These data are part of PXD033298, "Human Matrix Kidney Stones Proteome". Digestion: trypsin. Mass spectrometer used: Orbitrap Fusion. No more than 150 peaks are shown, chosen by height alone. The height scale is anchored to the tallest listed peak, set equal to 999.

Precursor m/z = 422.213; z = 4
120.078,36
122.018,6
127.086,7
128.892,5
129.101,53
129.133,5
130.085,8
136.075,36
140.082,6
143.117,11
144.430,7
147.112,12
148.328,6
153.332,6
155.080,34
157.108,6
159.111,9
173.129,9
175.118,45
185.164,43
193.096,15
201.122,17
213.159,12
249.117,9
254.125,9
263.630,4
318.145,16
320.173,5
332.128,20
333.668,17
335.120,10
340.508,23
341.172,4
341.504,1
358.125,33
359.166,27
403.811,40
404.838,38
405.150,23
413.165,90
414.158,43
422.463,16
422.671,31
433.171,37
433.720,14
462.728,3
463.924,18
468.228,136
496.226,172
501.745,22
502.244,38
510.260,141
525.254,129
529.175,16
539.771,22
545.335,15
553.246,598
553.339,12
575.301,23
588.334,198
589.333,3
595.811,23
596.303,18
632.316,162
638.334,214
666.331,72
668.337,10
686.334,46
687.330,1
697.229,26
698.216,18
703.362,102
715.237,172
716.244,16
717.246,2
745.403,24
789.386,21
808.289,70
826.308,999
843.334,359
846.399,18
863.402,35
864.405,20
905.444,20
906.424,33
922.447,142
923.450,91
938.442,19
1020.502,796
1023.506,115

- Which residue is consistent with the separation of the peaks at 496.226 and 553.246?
  It works out to 57.020, which fits glycine (G) (residue mass 57.021).

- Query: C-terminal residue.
  Residue: arginine (R).

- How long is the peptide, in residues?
  Residues: 14.

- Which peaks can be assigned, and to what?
  immonium Y (136.075); y1-H2O (157.108); y1 (175.118); int. PGY (318.145); b6 2+ (333.668); b3 (359.166); int. PGYN[Deamidated] (433.171); y6 2+ (433.720); a4 (468.228); b4 (496.226); y8-NH3 2+ (502.244); a5 (525.254); b5 (553.246); y4 (588.334); y4 isotope (589.333); y10 2+ (595.811); a6 (638.334); b6 (666.331); y5-NH3 (686.334); y5 (703.362); y7-NH3 (906.424); y8 (1020.502)

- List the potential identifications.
  - SRDHGLPGYN[Deamidated]AWRR	0.98

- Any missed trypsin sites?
  2 missed, following R2 and R13.